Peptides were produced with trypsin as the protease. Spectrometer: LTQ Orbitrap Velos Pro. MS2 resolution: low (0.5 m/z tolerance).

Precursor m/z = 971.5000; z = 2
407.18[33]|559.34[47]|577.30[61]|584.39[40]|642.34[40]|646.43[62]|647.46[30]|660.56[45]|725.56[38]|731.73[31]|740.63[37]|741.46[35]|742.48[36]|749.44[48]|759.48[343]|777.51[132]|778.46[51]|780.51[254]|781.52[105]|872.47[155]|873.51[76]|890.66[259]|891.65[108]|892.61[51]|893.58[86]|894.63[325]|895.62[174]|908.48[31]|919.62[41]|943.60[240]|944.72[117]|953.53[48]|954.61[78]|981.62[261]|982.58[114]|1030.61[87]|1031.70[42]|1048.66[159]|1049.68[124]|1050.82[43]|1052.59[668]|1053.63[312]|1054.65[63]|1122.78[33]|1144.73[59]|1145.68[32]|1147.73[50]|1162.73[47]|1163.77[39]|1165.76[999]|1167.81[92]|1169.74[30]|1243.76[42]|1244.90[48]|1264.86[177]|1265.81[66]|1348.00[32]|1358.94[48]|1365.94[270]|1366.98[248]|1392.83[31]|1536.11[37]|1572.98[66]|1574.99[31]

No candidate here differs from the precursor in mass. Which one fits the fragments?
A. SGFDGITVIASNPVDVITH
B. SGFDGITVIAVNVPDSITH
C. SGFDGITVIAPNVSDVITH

Option: A; peptide: SGFDGITVIASNPVDVITH. For the b and y ions, the match counts are 17 for A, 11 for B and 13 for C.

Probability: 99%
Ions assigned:
b4: 407.18
b6-18: 559.34
b6: 577.30
y5: 584.39
b7-18: 660.56
a8: 749.44
b8-18: 759.48
b8: 777.51
b8 M+1: 778.46
y7: 780.51
y7 M+1: 781.52
b9-18: 872.47
b9-18 M+1: 873.51
b9: 890.66
b9 M+1: 891.65
y8: 894.63
y8 M+1: 895.62
b10-18: 943.60
b10-18 M+1: 944.72
y9: 981.62
y9 M+1: 982.58
b11-18: 1030.61
b11-18 M+1: 1031.70
b11: 1048.66
b11 M+1: 1049.68
y10: 1052.59
y10 M+1: 1053.63
b12-18: 1144.73
y11-18: 1147.73
b12: 1162.73
b12 M+1: 1163.77
y11: 1165.76
y12: 1264.86
y12 M+1: 1265.81
y13-18: 1348.00
b14: 1358.94
y13: 1365.94
y13 M+1: 1366.98
y15: 1536.11
b16: 1572.98